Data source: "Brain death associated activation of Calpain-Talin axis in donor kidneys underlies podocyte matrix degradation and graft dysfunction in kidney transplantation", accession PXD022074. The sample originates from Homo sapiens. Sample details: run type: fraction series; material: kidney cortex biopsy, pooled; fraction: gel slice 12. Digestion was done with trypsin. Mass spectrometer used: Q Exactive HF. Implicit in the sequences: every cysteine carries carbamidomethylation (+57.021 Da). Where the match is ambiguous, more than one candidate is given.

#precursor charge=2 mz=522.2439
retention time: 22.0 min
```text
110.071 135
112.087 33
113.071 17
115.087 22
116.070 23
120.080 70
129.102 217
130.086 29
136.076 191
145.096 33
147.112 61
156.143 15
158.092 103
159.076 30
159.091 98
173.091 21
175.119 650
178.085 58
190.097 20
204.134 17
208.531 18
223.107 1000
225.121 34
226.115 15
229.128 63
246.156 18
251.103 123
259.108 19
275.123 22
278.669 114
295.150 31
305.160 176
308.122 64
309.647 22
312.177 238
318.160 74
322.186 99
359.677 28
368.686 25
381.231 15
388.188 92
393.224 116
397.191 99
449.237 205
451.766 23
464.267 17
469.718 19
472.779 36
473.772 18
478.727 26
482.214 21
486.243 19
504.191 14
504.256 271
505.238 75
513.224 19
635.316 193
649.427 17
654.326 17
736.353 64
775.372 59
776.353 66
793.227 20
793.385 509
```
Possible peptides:
#1 SYGTWHHR (prob. 0.99)
PTMs: none; Formula: C47H62N16O12; Calculated mass: 1042.4733 Da; Mass error: -0.1 ppm; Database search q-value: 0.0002; Observed mass: 1042.473 Da; Stretches of unproven order: none
Ions assigned:
175.119: y1+ +R
312.177: y2+ +H
449.237: y3+ +H
635.316: y4+ +W
318.160: y4++
736.353: y5+ +T
368.686: y5++
793.385: y6+ +G
397.191: y6++
478.727: y7++ +Y
251.103: b2+ +SY
308.122: b3+ +G
158.092: y1-NH3+
295.150: y2-NH3+
309.647: y4-NH3++
359.677: y5-H2O++
775.372: y6-H2O+
776.353: y6-NH3+
388.188: y6-H2O++
469.718: y7-H2O++
223.107: a2+
159.076: int(GT)
275.123: int(HH)
482.214: int(GTWH)
110.071: immonium H
112.087: immonium R-NH3
136.076: immonium Y
159.091: immonium W